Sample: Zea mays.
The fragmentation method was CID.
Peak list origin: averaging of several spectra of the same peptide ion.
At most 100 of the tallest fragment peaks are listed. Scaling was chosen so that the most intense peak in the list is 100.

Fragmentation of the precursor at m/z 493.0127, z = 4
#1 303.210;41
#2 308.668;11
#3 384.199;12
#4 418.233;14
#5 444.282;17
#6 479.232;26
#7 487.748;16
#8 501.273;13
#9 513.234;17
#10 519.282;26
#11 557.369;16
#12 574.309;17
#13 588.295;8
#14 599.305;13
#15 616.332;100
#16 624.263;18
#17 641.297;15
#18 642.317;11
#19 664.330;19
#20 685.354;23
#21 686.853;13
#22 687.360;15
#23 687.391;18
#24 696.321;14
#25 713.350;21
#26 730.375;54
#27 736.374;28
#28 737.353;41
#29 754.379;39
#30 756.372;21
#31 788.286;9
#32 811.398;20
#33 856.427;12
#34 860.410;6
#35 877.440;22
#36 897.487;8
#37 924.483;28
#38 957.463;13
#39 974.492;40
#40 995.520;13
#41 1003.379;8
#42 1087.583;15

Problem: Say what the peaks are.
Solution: 303.210: y2 +KR; 418.233: y3 +D; 519.282: y4 +T; 616.332: y5 +P; 308.668: y5++; 730.375: y6 +N; 877.440: y7 +F; 974.492: y8 +P; 487.748: y8++; 1087.583: y9 +L; 995.520: b9; 501.273: y4-H2O; 599.305: y5-NH3; 713.350: y6-NH3; 860.410: y7-NH3; 957.463: y8-NH3; 479.232: y8-NH3++

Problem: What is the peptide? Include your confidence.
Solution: {"AGVQEIHFLPFNPTDKR": "confident"}

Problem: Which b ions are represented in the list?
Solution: b9.

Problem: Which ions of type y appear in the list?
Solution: y2, y3, y4, y5, y6, y7, y8 and y9.

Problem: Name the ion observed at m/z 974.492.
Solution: Ion: y8. m/z: 974.492. Corresponds to the last 8 residues (PFNPTDKR), charge 1+.